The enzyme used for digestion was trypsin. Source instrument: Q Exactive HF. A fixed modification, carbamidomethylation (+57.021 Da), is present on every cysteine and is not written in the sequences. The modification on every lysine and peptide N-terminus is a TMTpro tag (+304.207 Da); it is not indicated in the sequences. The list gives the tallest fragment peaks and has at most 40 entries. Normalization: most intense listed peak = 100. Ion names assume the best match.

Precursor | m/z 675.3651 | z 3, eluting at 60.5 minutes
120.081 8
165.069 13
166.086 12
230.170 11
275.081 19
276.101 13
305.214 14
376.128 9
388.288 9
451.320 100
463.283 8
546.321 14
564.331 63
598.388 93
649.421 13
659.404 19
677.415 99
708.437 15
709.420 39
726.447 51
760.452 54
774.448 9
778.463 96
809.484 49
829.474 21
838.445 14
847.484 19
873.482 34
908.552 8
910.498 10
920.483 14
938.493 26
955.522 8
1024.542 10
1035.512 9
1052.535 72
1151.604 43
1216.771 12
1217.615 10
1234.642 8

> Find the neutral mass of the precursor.
2023.073 Da, where the mass equals 3 times (m/z − 1.00728).

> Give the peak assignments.
- y1, 451.320
- y2, 598.388
- y3, 726.447
- y4, 873.482
- b2, 463.283
- b3, 564.331
- b4, 677.415
- b5, 778.463
- b6, 938.493
- b7, 1052.535
- b8, 1151.604
- y3-18, 708.437
- y3-17, 709.420
- y4-64, 809.484
- y5-64, 908.552
- y5-17, 955.522
- b3-18, 546.321
- b4-18, 659.404
- b5-18, 760.452
- b6-18, 920.483
- b7-17, 1035.512
- b9-64, 1234.642
- a4, 649.421
- a6, 910.498
- a7, 1024.542
- internal CN, 275.081
- internal M(ox)Q, 276.101
- internal TCN, 376.128
- imm(F), 120.081
- tag ion, 305.214

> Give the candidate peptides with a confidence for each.
TGTLTCNVM(ox)QFK
Probability correct: 99%

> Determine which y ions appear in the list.
y1, y2, y3 and y4.